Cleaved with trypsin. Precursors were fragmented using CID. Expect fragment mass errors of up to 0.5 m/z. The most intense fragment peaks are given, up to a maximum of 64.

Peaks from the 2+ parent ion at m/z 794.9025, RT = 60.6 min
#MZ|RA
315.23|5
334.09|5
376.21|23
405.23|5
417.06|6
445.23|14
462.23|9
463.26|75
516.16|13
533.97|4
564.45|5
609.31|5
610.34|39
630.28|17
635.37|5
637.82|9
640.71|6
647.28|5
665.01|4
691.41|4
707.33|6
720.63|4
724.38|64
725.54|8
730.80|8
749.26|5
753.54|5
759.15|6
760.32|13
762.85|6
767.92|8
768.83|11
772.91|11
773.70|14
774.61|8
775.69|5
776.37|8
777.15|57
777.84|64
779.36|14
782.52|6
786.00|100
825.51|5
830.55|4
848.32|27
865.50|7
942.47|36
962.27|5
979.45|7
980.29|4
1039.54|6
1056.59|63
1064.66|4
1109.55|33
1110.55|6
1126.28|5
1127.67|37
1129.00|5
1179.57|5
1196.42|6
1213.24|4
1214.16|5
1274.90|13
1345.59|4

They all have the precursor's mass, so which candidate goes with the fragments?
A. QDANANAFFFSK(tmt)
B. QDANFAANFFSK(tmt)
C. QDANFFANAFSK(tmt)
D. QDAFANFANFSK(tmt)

Select D (QDAFANFANFSK(tmt)). The b and y ion matches total 11 for A, 13 for B, 11 for C and 19 for D.

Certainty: 99%
Fragment ions:
786.00,parent-H2O++
463.26,y2
724.38,y4
1056.59,y7
610.34,y3
1127.67,y8
942.47,y6
848.32,b8-NH3
376.21,y1
630.28,b6-NH3
445.23,b4-NH3 or y2-H2O
516.16,b5-NH3
462.23,b4
637.82,y9++
725.54,y4 isotope
730.80,y11++
776.37,b7-H2O
865.50,b8
979.45,b9
1196.42,b11-NH3
1039.54,y7-NH3
707.33,y4-NH3
647.28,b6
564.45,y8++
315.23,b3
1345.59,y10
980.29,b9 isotope